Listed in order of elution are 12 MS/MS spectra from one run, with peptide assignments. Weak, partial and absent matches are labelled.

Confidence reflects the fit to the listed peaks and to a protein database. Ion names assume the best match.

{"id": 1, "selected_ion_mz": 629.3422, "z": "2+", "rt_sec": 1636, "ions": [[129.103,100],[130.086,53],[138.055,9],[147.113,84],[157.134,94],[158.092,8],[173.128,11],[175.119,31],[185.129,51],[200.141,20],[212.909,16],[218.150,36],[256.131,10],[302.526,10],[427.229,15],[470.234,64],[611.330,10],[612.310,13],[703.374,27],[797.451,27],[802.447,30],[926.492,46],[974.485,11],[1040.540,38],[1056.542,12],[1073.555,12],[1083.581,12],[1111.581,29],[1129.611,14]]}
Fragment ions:
  147.11 y1+ +K
  218.15 y2+ +A
  703.37 y6+
  974.49 y8+ +DR
  1073.56 y9+ +V
  185.13 b2+ +AI
  797.45 b7+
  926.49 b8+ +E
  1040.54 b9+ +N
  1111.58 b10+ +A
  129.10 y1-H2O+
  130.09 y1-NH3+
  200.14 y2-H2O+
  1056.54 y9-NH3+
  157.13 a2+
  1083.58 a10+
Likeliest peptide: AIVDRLEENAK, probability 99%
PTMs: none; Calculated mass: 1256.6725 Da; Observed mass: 1256.670 Da

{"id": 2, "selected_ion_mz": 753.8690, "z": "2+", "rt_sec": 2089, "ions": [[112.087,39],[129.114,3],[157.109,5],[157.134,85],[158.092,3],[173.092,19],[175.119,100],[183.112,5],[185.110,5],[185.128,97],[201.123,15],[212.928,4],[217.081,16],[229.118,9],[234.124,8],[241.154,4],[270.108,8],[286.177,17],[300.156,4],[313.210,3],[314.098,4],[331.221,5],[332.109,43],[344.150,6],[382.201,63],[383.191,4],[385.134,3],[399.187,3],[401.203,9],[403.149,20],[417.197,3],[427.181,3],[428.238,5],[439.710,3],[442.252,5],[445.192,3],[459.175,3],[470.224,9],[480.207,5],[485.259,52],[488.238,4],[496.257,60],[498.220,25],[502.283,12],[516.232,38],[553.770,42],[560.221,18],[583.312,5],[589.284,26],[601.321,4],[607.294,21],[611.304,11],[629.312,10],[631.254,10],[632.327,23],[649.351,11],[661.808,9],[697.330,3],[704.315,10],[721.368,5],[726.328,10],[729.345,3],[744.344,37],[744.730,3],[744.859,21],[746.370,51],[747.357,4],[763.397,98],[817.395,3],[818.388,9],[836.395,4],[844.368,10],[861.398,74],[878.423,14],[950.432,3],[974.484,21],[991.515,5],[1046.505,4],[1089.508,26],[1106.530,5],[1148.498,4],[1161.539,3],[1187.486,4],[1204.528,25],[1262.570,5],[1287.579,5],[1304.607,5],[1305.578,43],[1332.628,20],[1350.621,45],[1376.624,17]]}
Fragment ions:
  175.12 y1+ +R
  331.22 y2+ +R
  502.28 y4+ +GN
  649.35 y5+ +F
  763.40 y6+ +N
  382.20 y6++
  878.42 y7+ +D
  439.71 y7++
  991.52 y8+ +I
  496.26 y8++
  1106.53 y9+ +D
  553.77 y9++
  661.81 y11++ +TD
  697.33 y12++ +A
  185.13 b2+ +LA
  286.18 b3+ +T
  401.20 b4+ +D
  516.23 b5+ +D
  629.31 b6+ +I
  744.34 b7+ +D
  1332.63 b12+
  157.11 y1-H2O+
  158.09 y1-NH3+
  313.21 y2-H2O+
  428.24 y3-NH3+
  485.26 y4-NH3+
  632.33 y5-NH3+
  746.37 y6-NH3+
  861.40 y7-NH3+
  974.48 y8-NH3+
  1089.51 y9-NH3+
  1204.53 y10-NH3+
  1304.61 y11-H2O+
  1305.58 y11-NH3+
  1376.62 y12-NH3+
  383.19 b4-H2O+
  498.22 b5-H2O+
  611.30 b6-H2O+
  726.33 b7-H2O+
  157.13 a2+
  488.24 a5+
  601.32 a6+
  744.86 p-H2O++
  173.09 int. AT
  201.12 int. DI-CO
  217.08 int. TD
  229.12 int. DI
  314.10 int. TDD-H2O
  332.11 int. TDD
  403.15 int. ATDD
  445.19 int. TDDI
  459.18 int. DDID
  112.09 Imm-R-NH3
  129.11 Imm-R
Likeliest peptide: LATDDIDNFGNRR, probability 99%
PTMs: none; Calculated mass: 1505.7223 Da; Observed mass: 1505.723 Da

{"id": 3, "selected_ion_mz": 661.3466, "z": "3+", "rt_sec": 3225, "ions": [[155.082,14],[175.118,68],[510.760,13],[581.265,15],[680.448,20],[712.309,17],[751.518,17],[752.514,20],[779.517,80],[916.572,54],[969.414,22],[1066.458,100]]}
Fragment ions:
  175.12 y1+ +R
  581.27 y5+
  712.31 y6+ +M
  969.41 y9+ +GAE
  1066.46 y10+ +P
  680.45 b6+
  779.52 b7+ +V
  916.57 b8+ +H
  751.52 a7+
  155.08 int. PG
Likeliest peptide: RPTVLLVHPGAEMFGSDR, probability 90%
PTMs: none; Calculated mass: 1981.0204 Da; Observed mass: 1981.018 Da

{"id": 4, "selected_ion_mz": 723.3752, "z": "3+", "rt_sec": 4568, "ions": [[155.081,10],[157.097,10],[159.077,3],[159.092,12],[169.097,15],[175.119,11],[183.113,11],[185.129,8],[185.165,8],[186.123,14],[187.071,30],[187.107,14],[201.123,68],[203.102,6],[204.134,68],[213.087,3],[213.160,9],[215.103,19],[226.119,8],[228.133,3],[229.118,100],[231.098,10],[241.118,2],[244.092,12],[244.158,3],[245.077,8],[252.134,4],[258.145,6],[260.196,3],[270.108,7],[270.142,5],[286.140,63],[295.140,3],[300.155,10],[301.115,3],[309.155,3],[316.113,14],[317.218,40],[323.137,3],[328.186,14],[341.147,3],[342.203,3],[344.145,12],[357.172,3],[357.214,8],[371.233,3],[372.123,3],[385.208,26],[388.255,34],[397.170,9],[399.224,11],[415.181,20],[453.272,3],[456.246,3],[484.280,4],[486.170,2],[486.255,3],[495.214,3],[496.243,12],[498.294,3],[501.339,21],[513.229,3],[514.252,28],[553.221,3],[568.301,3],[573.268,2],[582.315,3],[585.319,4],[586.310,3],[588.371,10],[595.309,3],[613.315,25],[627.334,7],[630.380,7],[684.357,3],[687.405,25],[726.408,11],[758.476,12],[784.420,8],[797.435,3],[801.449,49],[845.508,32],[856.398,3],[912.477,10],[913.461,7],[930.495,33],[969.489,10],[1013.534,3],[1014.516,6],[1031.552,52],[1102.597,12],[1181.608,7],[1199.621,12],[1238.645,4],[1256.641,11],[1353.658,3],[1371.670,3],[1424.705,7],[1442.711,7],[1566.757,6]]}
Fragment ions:
  204.13 y2+ +GK
  317.22 y3+ +L
  388.26 y4+ +A
  501.34 y5+ +L
  630.38 y6+ +E
  687.41 y7+ +G
  801.45 y8+ +N
  930.50 y9+ +E
  1031.55 y10+ +T
  1199.62 y12+ +PA
  1256.64 y13+ +G
  1371.67 y14+ +D
  1442.71 y15+ +A
  229.12 b2+ +VE
  328.19 b3+ +V
  385.21 b4+ +G
  514.25 b5+ +E
  613.32 b6+ +V
  726.41 b7+ +I
  797.44 b8+ +A
  912.48 b9+ +D
  969.49 b10+ +G
  1238.65 b13+ +PAT
  186.12 y2-H2O+
  187.11 y2-NH3+
  371.23 y4-NH3+
  784.42 y8-NH3+
  913.46 y9-NH3+
  1013.53 y10-H2O+
  1014.52 y10-NH3+
  1181.61 y12-H2O+
  1353.66 y14-H2O+
  1424.71 y15-H2O+
  496.24 b5-H2O+
  595.31 b6-H2O+
  201.12 a2+
  357.21 a4+
  486.26 a5+
  155.08 int. GP
  157.10 int. VG
  159.08 int. GE-CO
  169.10 int. PA
  185.13 int. IA
  185.17 int. VI-CO
  187.07 int. GE
  203.10 int. TE-CO
  213.09 int. TE-H2O
  213.16 int. VI
  226.12 int. GPA
  231.10 int. TE
  244.09 int. EN
  270.11 int. DGP
  286.14 int. EVG
  300.16 int. IAD
  301.12 int. ENG
  341.15 int. ADGP
  342.20 int. EVI
  399.22 int. GEVI
  415.18 int. EVGE
  513.23 int. PATEN
Likeliest peptide: VEVGEVIADGPATENGELALGK, probability 99%
PTMs: none; Calculated mass: 2167.1008 Da; Observed mass: 2167.104 Da

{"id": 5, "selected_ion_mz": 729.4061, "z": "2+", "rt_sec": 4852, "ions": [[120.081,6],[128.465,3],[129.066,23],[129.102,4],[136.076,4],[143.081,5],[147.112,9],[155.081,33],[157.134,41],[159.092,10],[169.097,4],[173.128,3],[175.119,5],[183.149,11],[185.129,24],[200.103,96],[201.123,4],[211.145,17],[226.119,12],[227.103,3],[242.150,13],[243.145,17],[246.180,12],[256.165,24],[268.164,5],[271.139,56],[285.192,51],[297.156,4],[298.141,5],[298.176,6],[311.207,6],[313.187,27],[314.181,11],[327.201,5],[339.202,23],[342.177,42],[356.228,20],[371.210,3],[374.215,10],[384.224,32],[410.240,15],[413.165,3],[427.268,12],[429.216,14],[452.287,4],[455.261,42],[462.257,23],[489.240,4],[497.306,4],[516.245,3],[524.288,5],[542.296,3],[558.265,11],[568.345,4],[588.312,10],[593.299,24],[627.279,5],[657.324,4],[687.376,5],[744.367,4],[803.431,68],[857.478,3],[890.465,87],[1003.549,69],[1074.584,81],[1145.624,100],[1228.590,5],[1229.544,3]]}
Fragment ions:
  147.11 y1+ +K
  246.18 y2+ +V
  462.26 y4+ +SE
  593.30 y5+ +M
  803.43 y7+ +PI
  890.47 y8+ +S
  1003.55 y9+ +L
  1074.58 y10+ +A
  1145.62 y11+ +A
  129.07 b2+ +AG
  200.10 b3+ +A
  313.19 b4+ +I
  384.22 b5+ +A
  455.26 b6+ +A
  568.35 b7+ +L
  129.10 y1-H2O+
  285.19 a4+
  356.23 a5+
  427.27 a6+
  143.08 int. AA
  157.13 int. AI-CO
  173.13 int. LS-CO
  183.15 int. PI-CO
  185.13 int. AI
  201.12 int. LS
  211.15 int. PI
  242.15 int. GAI
  256.17 int. AIA
  298.18 int. LSP
  327.20 int. AIAA
  429.22 int. SPIM
  657.32 int. PIMSEV
Likeliest peptide: AGAIAALSPIMSEVK, probability 99%
PTMs: none; Calculated mass: 1456.7960 Da; Observed mass: 1456.798 Da

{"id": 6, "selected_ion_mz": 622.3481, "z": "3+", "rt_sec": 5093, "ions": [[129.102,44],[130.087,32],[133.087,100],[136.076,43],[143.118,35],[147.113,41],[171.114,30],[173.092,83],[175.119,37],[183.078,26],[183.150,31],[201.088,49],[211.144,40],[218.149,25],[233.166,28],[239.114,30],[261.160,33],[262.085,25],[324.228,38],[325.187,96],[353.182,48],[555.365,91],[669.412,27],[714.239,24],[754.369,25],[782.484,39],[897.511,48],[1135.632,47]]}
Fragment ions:
  175.12 y1+ +R
  555.37 y5+
  669.41 y6+ +N
  782.48 y7+ +I
  897.51 y8+ +D
  1135.63 y10+ +TH
  201.09 b2+ +EA
  183.08 b2-H2O+
  353.18 b4-H2O+
  173.09 a2+
  143.12 int. AV-CO
  171.11 int. AV
  183.15 int. PI-CO
  211.14 int. PI
  233.17 int. LF-CO
  239.11 int. TH
  261.16 int. LF
  324.23 int. PIL
  325.19 int. INP
Likeliest peptide: EAAVLFVTHDINPILGR, probability 90%
PTMs: none; Calculated mass: 1864.0207 Da; Observed mass: 1864.022 Da

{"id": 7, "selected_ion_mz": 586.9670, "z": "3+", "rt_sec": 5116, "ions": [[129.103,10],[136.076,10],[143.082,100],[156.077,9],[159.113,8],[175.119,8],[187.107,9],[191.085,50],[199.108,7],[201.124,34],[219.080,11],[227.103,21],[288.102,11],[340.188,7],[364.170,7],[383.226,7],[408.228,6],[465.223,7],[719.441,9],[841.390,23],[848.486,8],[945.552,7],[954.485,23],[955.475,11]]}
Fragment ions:
  156.08 y1+ +H
  364.17 y3+ +HA
  465.22 y4+ +T
  841.39 y8+
  954.49 y9+ +L
  219.08 b2+ +SM
  288.10 b3-H2O+
  191.09 a2+
  136.08 Imm-Y
Likeliest peptide: SMSVLSTVLGGYVTHAH, probability 90%
PTMs: none; Calculated mass: 1757.8771 Da; Observed mass: 1757.879 Da

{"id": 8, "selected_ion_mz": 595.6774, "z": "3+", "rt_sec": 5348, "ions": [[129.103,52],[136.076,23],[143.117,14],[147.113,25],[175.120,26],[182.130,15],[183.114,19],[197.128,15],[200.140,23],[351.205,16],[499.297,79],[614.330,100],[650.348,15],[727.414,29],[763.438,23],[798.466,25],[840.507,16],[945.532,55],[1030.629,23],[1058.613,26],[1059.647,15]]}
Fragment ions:
  175.12 y1+ +R
  499.30 y5+
  614.33 y6+ +D
  727.41 y7+ +I
  840.51 y8+ +L
  798.47 b8+
  945.53 b9+ +F
  1058.61 b10+ +L
  1030.63 a10+
  197.13 int. PV
Likeliest peptide: RLFPLGGGFLIDGAPVR, probability 90%
PTMs: none; Calculated mass: 1784.0097 Da; Observed mass: 1784.010 Da

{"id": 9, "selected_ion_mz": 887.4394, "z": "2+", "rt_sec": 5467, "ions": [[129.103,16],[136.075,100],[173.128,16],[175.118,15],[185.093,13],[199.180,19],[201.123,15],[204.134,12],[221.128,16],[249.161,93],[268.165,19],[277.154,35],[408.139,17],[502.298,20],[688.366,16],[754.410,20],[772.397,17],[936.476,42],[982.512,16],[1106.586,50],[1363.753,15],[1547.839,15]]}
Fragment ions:
  204.13 y2+ +GK
  502.30 y5+ +AQV
  688.37 y7+ +AD
  936.48 y9+ +FT
  1106.59 y11+ +GL
  277.15 b2+ +IY
  129.10 y1-H2O+
  249.16 a2+
  408.14 int. YED
  136.08 Imm-Y
Likeliest peptide: IYEDFGLFTADAQVGK, probability 90%
PTMs: none; Calculated mass: 1772.8621 Da; Observed mass: 1772.864 Da

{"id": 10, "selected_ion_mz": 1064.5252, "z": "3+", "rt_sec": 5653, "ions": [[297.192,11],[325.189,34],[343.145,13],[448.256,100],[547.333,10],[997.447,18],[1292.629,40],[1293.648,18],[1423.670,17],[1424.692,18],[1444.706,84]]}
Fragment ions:
  448.26 y4+
  547.33 y5+ +V
  1444.71 y13+
  1292.63 b12+
  1423.67 b13+ +M
  325.19 int. PNI
  343.15 int. MPN
Likeliest peptide: LTKGDEYTVDAVMPNIPDDEQLAEVPFGK, probability 60%; alternatively anything else, probability 40%
Observed mass: 3190.554 Da

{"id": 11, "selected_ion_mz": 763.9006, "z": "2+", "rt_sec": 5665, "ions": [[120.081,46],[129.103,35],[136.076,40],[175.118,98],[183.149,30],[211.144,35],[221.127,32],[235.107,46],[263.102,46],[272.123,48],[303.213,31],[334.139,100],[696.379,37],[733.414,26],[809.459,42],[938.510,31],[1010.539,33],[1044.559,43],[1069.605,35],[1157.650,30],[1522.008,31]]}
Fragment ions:
  175.12 y1+ +R
  696.38 y6+
  809.46 y7+ +L
  938.51 y8+ +E
  263.10 b2+ +DF
  334.14 b3+ +A
  235.11 a2+
  120.08 Imm-F
Likeliest peptide: DFAALAELGLDHVR, probability 90%
PTMs: none; Calculated mass: 1525.7889 Da; Observed mass: 1525.787 Da

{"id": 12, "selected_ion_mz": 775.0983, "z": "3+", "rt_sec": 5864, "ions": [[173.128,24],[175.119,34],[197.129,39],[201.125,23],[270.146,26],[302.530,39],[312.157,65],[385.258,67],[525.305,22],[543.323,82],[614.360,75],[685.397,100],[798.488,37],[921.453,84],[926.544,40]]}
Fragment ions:
  175.12 y1+ +R
  385.26 y3+ +PL
  543.32 y5+ +GT
  614.36 y6+ +A
  685.40 y7+ +A
  798.49 y8+ +L
  926.54 y9+ +Q
  525.31 y5-H2O+
  197.13 int. PV
  270.15 int. PAT
  312.16 int. PVD
Likeliest peptide: FSPVDLPSVPATSVQLAAGTPLR, probability 90%
PTMs: none; Calculated mass: 2322.2583 Da; Observed mass: 2322.273 Da

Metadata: Organism of origin: Microbacterium sp. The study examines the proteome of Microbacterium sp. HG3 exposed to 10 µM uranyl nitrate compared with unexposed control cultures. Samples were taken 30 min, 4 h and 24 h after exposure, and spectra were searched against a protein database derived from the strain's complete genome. Conditions of this sample: strain: HG3. Digestion was done with trypsin. The experiment used Q Exactive HF as its mass spectrometer.